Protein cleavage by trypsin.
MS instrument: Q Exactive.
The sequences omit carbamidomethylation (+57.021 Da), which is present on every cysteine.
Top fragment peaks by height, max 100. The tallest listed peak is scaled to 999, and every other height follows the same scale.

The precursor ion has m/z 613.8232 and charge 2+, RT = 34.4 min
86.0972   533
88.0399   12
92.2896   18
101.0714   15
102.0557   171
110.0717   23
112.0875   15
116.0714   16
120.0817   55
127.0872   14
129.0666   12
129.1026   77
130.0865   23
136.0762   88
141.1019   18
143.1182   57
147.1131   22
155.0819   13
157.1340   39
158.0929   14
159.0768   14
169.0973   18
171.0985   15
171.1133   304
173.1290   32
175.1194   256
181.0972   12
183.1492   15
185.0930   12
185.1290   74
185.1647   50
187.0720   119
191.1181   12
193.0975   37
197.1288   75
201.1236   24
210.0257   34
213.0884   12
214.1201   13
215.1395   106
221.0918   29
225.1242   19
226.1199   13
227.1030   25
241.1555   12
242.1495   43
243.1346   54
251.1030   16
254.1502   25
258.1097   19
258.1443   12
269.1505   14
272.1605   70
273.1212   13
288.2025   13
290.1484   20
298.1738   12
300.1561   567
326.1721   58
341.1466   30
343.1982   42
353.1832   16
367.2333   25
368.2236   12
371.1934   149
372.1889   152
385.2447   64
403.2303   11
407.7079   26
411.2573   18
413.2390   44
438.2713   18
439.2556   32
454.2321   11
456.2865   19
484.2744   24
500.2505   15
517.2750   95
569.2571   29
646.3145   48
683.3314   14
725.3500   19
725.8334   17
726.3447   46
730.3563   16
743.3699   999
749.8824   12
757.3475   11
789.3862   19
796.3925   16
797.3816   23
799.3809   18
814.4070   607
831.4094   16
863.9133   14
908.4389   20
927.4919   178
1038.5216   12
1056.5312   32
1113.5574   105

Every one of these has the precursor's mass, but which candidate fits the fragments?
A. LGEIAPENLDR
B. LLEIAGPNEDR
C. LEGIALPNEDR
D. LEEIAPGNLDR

A
Count the b and y ions that match: 16 for A, 3 for B, 12 for C and 6 for D.

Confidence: 99%
Peaks accounted for: y6+ at 743.37, y7+ at 814.41, b3+ at 300.16, imm L/I at 86.10, b2+ at 171.11, y1+ at 175.12, y8+ at 927.49, imm E at 102.06, y6++ at 372.19, int. GEIA at 371.19, int. GE at 187.07, int. EI-CO at 215.14, y10+ at 1113.56, y4+ at 517.28, int. IA at 185.13, a3+ at 272.16, a4+ at 385.24, a2+ at 143.12, int. EI at 243.13, y5+ at 646.31, y6-NH3+ at 726.34, b4+ at 413.24, int. IA-CO at 157.13, y9+ at 1056.53, int. PEN at 341.15, int. PENLD at 569.26, y7++ at 407.71, int. PE at 227.10, b5+ at 484.27, y7-NH3+ at 797.38, y2+ at 290.15, int. EI-H2O at 225.12, a5+ at 456.29, int. AP at 169.10, int. AP-CO at 141.10, y7-H2O+ at 796.39, y4-NH3+ at 500.25, imm R-NH3 at 112.09, int. GE-CO at 159.08, y1-NH3+ at 158.09, y2-NH3+ at 273.12, imm D at 88.04, y9-H2O+ at 1038.52, int. PENL at 454.23, y3+ at 403.23